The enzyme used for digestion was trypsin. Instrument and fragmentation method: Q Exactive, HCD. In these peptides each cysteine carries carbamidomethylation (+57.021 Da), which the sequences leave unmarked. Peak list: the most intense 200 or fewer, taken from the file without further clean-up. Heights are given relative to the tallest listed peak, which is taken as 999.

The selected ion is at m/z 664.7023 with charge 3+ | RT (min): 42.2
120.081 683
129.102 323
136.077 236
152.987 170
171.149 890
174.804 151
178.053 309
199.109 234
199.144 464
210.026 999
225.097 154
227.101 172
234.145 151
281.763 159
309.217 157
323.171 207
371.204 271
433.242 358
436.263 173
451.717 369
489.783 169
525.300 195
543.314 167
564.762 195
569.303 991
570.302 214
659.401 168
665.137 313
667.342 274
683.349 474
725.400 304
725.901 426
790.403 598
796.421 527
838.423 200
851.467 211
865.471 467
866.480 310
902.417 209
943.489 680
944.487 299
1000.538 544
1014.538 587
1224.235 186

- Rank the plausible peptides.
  {"VVDKTPPQLAFLNPTHSK": 0.99}

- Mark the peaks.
  y5 569.303, a2 171.149, F immonium 120.081, y8 943.489, y9 1014.538, y7 796.421, y6 683.349, b8 865.471, b2 199.144, y13^2 13C 725.901, b8^2 433.242, y1-H2O 129.102, b8 13C 866.480, y13^2 725.400, y8 13C 944.487, y3 371.204, int(TP) 199.109, y5 13C 570.302, int(PPQ) 323.171, b10^2 525.300, b9^2 489.783, b5 543.314, int(HS) 225.097, y2 234.145

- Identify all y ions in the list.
  y2, y3, y5, y6, y7, y8, y9 and y13.